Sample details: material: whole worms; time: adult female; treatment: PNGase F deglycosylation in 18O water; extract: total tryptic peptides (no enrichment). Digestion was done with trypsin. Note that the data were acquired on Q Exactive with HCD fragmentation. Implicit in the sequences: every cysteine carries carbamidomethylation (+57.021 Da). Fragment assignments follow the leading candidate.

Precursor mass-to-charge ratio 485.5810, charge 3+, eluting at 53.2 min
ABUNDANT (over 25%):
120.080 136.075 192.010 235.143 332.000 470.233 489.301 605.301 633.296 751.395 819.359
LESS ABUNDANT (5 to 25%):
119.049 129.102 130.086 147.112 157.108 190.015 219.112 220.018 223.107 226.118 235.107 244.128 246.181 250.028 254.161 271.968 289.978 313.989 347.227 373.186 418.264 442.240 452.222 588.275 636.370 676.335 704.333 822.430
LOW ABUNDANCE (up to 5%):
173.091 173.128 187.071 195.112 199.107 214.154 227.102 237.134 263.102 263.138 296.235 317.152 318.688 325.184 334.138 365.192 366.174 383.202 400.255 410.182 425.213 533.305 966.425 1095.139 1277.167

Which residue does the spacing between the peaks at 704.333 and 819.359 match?
The spacing of 115.026 matches aspartate (D), whose residue mass is 115.027.

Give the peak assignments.
120.080 imm(F)
129.102 y(1)-H2O+
130.086 y(1)-NH3+
136.075 imm(Y)
147.112 y(1)+
173.091 int AT
187.071 int AD
199.107 int PE-CO
219.112 int FA
226.118 int AAT-H2O
227.102 int PE
235.107 int YA
237.134 b(2)-NH3+
244.128 int AAT
246.181 y(2)+
254.161 b(2)+
263.102 int DF
317.152 b(5)++
318.688 y(6)++
334.138 int ADF
347.227 y(3)+
365.192 b(3)-H2O+
366.174 b(3)-NH3+
383.202 b(3)+
400.255 y(4)-H2O+
410.182 b(7)++
418.264 y(4)+
442.240 a(4)+
452.222 b(4)-H2O+
470.233 b(4)+
489.301 y(5)+
605.301 a(5)+
633.296 b(5)+
636.370 y(6)+
676.335 a(6)+
704.333 b(6)+
751.395 y(7)+
819.359 b(7)+
822.430 y(8)+
966.425 b(8)+

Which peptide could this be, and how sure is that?
1. RPESYADFAATVK	99%

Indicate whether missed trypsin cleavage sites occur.
None.

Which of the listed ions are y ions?
y1, y2, y3, y4, y5, y6, y7 and y8.

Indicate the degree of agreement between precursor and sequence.
+0.7 ppm, based on a calculated m/z of 485.5807.

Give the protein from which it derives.
Bm8969, isoform a (Bm8969, A0A4E9FW98), residues 199 to 211 (other genes whose proteins hold it: 1).